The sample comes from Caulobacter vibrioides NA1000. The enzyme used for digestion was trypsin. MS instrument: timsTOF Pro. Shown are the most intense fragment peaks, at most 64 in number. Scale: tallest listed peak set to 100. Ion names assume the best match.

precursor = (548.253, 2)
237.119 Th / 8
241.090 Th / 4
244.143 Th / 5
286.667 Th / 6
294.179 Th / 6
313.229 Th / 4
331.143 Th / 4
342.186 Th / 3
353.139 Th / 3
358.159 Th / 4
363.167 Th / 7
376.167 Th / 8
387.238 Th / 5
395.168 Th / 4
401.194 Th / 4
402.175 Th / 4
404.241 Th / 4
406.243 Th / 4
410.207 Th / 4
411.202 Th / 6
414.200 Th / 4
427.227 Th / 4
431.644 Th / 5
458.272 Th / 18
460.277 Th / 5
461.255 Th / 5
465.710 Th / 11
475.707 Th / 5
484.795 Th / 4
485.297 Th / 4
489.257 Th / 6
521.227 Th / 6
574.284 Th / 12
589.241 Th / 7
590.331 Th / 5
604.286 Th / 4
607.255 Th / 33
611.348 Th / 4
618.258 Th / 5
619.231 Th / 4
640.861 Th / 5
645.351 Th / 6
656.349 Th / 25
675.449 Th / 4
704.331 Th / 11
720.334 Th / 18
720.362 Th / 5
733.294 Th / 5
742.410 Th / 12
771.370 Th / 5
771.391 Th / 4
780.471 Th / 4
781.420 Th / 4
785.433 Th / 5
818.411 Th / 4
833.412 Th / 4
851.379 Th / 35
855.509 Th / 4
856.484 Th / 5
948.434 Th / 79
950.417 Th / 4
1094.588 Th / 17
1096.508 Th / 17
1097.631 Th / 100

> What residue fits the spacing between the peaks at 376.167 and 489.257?
A residue mass of 113.084, that of leucine or isoleucine (L/I), matches the observed gap of 113.090.

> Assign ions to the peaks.
PML internal 342.186 | b3-H2O 358.159 | b3 376.167 | b7-H2O++ 401.194 | b7++ 410.207 | a4 461.255 | y8-H2O++ 465.710 | b4 489.257 | y5-H2O 589.241 | y5 607.255 | y6 720.334 | y7 851.379 | b8 948.434

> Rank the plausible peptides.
{"FPMLSKDEE": 0.98}

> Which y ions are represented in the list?
y5, y6 and y7.

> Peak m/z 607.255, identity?
The ion y5 accounts for m/z 607.255: the last 5 residues (SKDEE), charge 1+.

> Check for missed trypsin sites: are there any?
1 missed: after K6.